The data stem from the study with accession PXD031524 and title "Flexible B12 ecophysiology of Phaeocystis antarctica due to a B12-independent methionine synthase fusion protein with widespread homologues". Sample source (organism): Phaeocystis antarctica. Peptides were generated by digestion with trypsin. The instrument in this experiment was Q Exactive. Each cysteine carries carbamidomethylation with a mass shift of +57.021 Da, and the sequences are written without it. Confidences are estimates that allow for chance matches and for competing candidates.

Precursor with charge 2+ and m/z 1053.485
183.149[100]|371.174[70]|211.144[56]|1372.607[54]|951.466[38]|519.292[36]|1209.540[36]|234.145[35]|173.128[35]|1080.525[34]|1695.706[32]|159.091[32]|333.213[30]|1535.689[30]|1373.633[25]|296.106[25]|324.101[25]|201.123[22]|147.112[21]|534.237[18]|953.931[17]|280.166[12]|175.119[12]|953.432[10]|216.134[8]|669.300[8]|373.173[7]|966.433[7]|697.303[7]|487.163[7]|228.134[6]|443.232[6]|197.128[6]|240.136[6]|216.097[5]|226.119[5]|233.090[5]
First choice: TVPICYYEEGNNFWVSK, probability 99%
Calculated monoisotopic mass: 2104.9564 Da; Share of listed intensity explained: 86%; Bonds covered: 10 of 16; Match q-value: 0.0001; Protein: Arp2/3 complex 41 kDa subunit (PANT1444_LOCUS10809, A0A7S0EMR3); Residues: 142-158; Taxon: Phaeocystis antarctica
Ions assigned: 147.112 [y1], 234.145 [y2], 333.213 [y3], 519.292 [y4], 951.466 [y8], 1209.540 [y10], 1372.607 [y11], 1535.689 [y12], 1695.706 [y13], 953.432 [y15(2+)], 201.123 [b2], 216.134 [y2-H2O], 280.166 [b3-H2O], 173.128 [a2], 183.149 [int(PI-CO)], 197.128 [int(VP)], 211.144 [int(PI)], 296.106 [int(CY-CO)], 324.101 [int(CY)], 371.174 [int(PIC)], 487.163 [int(CYY)], 534.237 [int(PICY)], 697.303 [int(PICYY)], 159.091 [immonium W], 953.931 [y15(2+) isotope]